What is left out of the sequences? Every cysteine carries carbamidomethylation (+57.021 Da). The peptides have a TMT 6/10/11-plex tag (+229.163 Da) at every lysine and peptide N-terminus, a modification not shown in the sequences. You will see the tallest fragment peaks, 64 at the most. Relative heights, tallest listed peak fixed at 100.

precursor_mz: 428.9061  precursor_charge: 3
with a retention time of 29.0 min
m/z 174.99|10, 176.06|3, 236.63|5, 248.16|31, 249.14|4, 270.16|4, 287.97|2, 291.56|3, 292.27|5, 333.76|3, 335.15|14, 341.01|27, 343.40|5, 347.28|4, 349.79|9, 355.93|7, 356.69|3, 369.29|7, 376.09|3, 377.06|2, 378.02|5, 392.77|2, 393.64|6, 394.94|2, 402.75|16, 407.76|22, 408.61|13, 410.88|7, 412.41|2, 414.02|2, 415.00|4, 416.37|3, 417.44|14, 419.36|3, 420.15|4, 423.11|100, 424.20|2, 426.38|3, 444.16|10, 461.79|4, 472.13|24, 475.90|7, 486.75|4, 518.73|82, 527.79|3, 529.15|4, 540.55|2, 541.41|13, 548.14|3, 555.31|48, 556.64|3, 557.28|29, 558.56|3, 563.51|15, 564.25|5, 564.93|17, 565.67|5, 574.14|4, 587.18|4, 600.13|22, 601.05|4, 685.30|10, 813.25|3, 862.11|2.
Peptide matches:
1. ITLQQHCR | 0.99
Modifications: only the fixed ones
Theoretical neutral mass: 1283.6971 Da
Protein: Calpain-10 (Capn10, Q9ESK3)
Labelled peaks: 423.11 [precursor-18^3+] | 557.28 [b(3)] | 472.13 [y(3)] | 600.13 [y(4)] | 335.15 [y(2)] | 685.30 [b(4)] | 174.99 [y(1)] | 444.16 [b(2)] | 601.05 [y(4) isotope]

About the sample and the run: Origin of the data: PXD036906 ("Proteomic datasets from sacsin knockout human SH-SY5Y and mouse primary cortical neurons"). Species sampled: Mus musculus. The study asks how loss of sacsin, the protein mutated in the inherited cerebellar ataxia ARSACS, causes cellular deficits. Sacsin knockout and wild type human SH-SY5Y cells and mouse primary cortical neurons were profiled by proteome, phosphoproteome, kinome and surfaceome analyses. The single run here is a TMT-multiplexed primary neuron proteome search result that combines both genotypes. Protein digestion was performed with trypsin. The method of fragmentation was CID. MS2 resolution: low (0.5 m/z tolerance).